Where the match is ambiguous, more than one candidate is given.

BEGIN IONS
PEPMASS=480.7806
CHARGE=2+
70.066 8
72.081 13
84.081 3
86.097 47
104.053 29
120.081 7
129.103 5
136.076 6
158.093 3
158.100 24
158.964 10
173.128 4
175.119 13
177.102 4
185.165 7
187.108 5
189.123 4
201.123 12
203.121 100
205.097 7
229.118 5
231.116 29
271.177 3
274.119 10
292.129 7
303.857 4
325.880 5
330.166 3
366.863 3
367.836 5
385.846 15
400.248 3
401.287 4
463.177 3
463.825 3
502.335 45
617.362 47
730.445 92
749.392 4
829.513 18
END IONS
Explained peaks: y1 +R at 175.119, y3 +II at 401.287, y4 +T at 502.335, y5 +D at 617.362, y6 +I at 730.445, y7 +V at 829.513, b2 +MV at 231.116, y1-NH3 at 158.093, y2-NH3 at 271.177, a2 at 203.121, internal ID-CO at 201.123, internal ID at 229.118, internal IDT at 330.166, Imm-V at 72.081, Imm-L/I at 86.097, Imm-M at 104.053
Possible peptides: {"MVIDTIIR": 0.99}
Mods: none
Elemental formula: C42H77N11O12S
Theoretical neutral mass: 959.5474 Da
Error: -0.8 ppm
Backbone bonds with an ion: 6 of 7
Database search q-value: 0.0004
Source protein: 4Fe-4S ferredoxin iron-sulfur binding domain protein (NVIE_000360, A0A060HBR3)
Position in protein: 120-127
Taxon: Nitrososphaera viennensis
Observed mass: 959.547 Da
Residues whose order the peaks leave open: none

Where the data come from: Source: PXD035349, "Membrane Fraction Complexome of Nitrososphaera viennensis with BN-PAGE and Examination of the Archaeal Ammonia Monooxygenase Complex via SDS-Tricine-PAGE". Sample origin: Nitrososphaera viennensis EN76. The sample: strain: EN76; material: membrane fraction; medium: freshwater medium with ammonium chloride and pyruvate; setting: continuous bioreactor culture; extract: n-dodecyl-beta-D-maltoside solubilised membrane proteins, gel bands. The peptides result from digestion with trypsin. Mass spectrometer used: Q Exactive HF. Processing: isotope clusters collapsed and converted to charge 1; other peaks left as measured.